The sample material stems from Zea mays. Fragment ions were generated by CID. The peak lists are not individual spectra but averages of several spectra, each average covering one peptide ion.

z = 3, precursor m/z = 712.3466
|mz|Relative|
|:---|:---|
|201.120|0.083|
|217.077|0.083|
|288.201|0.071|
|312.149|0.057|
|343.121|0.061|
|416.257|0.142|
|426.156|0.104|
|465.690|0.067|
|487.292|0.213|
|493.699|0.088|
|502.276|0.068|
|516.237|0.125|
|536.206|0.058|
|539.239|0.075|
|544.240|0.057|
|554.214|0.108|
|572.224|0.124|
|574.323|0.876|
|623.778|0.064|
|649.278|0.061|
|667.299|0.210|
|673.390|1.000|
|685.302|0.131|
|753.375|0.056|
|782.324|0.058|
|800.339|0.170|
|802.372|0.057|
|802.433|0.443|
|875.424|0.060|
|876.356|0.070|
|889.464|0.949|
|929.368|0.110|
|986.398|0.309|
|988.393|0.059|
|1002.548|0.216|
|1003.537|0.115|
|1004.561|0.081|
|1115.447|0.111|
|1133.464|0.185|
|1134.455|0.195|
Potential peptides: {"EQEGQLDEGFLSEVSAQLR": "99%"}
Mods: none; Monoisotopic mass: 2134.0178 Da; Bonds covered: 13 of 18; Order taken from the database: E1-Q5, L18-R19
Peak labels: internal LS (201.120) | internal SE (217.077) | y2 (288.201) | y3 (416.257) | b4-H2O (426.156) | y4 (487.292) | b5-H2O (554.214) | b5 (572.224) | y5 (574.323) | b6-H2O (667.299) | y6 (673.390) | b6 (685.302) | b7-H2O (782.324) | b7 (800.339) | y7 (802.433) | y8 (889.464) | b8 (929.368) | b9 (986.398) | y9 (1002.548) | y9 isotope (1003.537) | b10-H2O (1115.447) | b10 (1133.464) | b10 isotope (1134.455)